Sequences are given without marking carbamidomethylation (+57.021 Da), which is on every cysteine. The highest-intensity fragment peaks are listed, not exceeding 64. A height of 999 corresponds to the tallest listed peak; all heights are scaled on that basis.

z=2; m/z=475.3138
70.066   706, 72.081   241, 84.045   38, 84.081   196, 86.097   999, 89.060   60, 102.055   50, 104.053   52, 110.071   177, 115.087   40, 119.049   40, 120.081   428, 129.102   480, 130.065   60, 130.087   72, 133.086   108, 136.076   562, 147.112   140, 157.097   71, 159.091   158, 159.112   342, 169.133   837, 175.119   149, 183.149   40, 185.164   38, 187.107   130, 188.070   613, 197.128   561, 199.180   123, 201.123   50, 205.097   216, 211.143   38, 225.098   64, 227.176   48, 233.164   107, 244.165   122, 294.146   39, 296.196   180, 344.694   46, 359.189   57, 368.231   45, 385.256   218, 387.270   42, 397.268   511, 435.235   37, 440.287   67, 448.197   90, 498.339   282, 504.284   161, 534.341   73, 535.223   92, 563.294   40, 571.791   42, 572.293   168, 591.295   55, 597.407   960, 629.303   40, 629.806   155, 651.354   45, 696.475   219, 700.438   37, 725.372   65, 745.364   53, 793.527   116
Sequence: GVPVVLPLR
Probability correct: 99%
Mods: none
Monoisotopic mass: 948.6120 Da
Explained intensity: 55%
Backbone bonds with an ion: 6 of 8
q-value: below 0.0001
From protein: Cytochrome P450 (100114296, A0A7M6UDP0)
Species: Nasonia vitripennis
Annotation:
70.066 → Imm-P
72.081 → Imm-V
86.097 → Imm-L/I
129.102 → a2
157.097 → b2
169.133 → VP-CO internal
175.119 → y1
183.149 → LP-CO internal
197.128 → VP internal
211.143 → LP internal
296.196 → VPV internal
368.231 → y3-NH3
385.256 → y3
397.268 → y7²⁺
498.339 → y4
597.407 → y5
696.475 → y6
793.527 → y7

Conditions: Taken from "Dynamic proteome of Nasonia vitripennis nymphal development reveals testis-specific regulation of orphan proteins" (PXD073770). Sample species: Nasonia vitripennis. For digestion, trypsin was used. Mass spectrometer used: Q Exactive HF.